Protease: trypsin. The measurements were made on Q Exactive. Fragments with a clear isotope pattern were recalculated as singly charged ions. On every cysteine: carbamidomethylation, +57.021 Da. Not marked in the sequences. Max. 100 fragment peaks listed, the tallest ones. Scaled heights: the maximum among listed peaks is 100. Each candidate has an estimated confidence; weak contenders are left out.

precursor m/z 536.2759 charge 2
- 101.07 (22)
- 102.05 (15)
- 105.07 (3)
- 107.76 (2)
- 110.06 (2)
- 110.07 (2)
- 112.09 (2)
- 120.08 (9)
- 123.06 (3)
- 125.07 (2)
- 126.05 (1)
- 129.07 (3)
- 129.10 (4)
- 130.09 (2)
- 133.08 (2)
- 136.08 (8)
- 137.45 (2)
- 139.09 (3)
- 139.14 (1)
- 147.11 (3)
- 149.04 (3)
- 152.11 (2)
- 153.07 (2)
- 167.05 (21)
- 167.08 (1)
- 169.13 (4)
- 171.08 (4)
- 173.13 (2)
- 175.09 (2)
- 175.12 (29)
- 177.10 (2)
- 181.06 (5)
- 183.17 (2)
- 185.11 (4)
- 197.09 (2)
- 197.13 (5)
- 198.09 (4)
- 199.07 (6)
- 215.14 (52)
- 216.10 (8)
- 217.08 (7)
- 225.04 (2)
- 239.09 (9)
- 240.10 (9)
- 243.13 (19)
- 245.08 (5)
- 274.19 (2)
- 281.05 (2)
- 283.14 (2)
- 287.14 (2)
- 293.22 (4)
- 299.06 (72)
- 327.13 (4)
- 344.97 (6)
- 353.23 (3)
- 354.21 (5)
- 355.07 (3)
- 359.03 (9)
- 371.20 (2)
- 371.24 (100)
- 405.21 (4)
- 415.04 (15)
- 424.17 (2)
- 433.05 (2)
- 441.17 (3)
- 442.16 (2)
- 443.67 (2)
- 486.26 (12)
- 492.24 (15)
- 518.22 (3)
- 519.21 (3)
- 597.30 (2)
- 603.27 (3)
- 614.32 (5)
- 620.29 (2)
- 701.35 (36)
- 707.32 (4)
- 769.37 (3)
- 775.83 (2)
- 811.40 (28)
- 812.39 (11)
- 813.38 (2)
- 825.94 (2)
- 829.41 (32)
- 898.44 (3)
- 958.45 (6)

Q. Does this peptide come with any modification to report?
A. The answer is no.

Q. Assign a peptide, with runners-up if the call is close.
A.
- LEQSQDPVR (confidence 0.99)

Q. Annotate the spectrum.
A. {"Imm-Q": 101.07, "Imm-E": 102.05, "Imm-R-NH3": 112.09, "int(PV-CO)": 169.13, "y1+": 175.12, "int(PV)": 197.13, "int(QS-H2O)": 198.09, "a2+": 215.14, "int(QS)": 216.10, "b2+": 243.13, "y2+": 274.19, "y3-H2O+": 353.23, "y3-NH3+": 354.21, "b3+": 371.20, "y3+": 371.24, "y4+": 486.26, "y5-NH3+": 597.30, "y5+": 614.32, "y6+": 701.35, "y7-H2O+": 811.40, "y7-NH3+": 812.39, "y7+": 829.41, "y8+": 958.45}

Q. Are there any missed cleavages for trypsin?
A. Missed sites: 0.